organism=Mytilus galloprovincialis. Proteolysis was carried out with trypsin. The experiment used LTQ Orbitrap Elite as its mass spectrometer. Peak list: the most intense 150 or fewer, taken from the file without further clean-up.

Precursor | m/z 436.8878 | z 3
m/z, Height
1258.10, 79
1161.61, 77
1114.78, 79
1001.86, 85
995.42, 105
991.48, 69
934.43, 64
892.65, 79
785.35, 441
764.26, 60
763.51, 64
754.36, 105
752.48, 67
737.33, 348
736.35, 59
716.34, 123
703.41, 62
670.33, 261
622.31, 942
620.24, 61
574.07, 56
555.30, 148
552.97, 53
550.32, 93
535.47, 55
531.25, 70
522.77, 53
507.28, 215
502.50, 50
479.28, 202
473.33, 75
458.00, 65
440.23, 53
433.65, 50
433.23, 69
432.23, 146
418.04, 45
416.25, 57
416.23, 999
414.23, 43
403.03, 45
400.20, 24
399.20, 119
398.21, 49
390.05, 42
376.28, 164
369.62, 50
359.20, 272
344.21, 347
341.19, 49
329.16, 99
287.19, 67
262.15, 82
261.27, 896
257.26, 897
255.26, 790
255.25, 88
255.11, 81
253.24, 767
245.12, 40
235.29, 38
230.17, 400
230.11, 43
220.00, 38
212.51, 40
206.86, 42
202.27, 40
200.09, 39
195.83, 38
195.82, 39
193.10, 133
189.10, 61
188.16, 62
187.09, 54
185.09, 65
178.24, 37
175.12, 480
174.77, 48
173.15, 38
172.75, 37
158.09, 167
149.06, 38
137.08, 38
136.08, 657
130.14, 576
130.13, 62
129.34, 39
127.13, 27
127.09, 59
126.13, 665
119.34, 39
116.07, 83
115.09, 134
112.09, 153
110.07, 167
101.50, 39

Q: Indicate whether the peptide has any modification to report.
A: Yes. On the peptide: a TMT 6/10/11-plex tag on the N-terminus.

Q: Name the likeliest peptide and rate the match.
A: [TMT6plex]-GGYDDRGPSR (secure)

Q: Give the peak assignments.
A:
- 112.09: imm R-NH3
- 126.13: reporter
- 127.13: reporter
- 130.13: reporter
- 130.14: reporter
- 136.08: imm Y
- 137.08: imm Y 13C
- 158.09: y1-NH3
- 175.12: y1
- 185.09: internal-PS
- 230.17: whole tag
- 245.12: y2-NH3
- 262.15: y2
- 287.19: b1
- 329.16: internal-DRG
- 341.19: y3-H2O
- 344.21: b2
- 359.20: y3
- 398.21: y4-H2O
- 399.20: y4-NH3
- 400.20: y4-NH3 13C
- 416.23: y4
- 479.28: a3
- 507.28: b3
- 555.30: y5-NH3
- 622.31: b4
- 670.33: y6-NH3
- 737.33: b5
- 785.35: y7-NH3

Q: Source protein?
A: Translation initiation factor 4B (MGAL_10B052296, A0A8B6EXI2), residues 282 to 291.